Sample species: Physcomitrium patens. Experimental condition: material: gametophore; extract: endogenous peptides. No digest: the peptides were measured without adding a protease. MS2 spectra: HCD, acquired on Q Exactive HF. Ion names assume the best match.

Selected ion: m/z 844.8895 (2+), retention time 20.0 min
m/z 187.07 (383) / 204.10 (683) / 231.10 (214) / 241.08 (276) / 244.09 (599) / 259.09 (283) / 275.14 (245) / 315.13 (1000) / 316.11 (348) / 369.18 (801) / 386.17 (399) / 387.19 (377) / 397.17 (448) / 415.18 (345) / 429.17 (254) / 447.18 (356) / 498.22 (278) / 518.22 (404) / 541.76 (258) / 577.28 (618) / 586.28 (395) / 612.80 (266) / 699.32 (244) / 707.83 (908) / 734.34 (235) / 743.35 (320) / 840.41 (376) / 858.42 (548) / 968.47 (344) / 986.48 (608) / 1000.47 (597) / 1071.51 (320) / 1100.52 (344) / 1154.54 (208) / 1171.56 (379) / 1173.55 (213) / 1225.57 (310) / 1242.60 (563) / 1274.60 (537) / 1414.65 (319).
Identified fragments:
  204.10 y2
  275.14 y3
  447.18 y5
  518.22 y6
  1173.55 y12
  1274.60 y13
  259.09 b2
  316.11 b3
  415.18 b4
  858.42 b8
  986.48 b9
  1100.52 b10
  1171.56 b11
  586.28 b11++
  1242.60 b12
  1414.65 b14
  707.83 b14++
  743.35 b15++
  187.07 y2-NH3
  429.17 y5-H2O
  241.08 b2-H2O
  397.17 b4-H2O
  498.22 b5-H2O
  840.41 b8-H2O
  968.47 b9-H2O
  541.76 b10-H2O++
  1154.54 b11-NH3
  577.28 b11-H2O++
  1225.57 b12-NH3
  612.80 b12-H2O++
  699.32 b14-NH3++
  734.34 b15-H2O++
  231.10 a2
  387.19 a4
  244.09 internal-AGD
  315.13 internal-AAGD
Assignment: EEGVTDKVQNAAGDAAN
Est. probability: 99%
PTMs: none; Calculated monoisotopic mass: 1687.7649 Da; Intensity explained: 87%; Bond coverage: 11 of 16; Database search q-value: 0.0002; Protein: Uncharacterized protein (LOC112279818, A9S7Z5); Protein's organism: Physcomitrium patens; Neutral mass: 1687.764 Da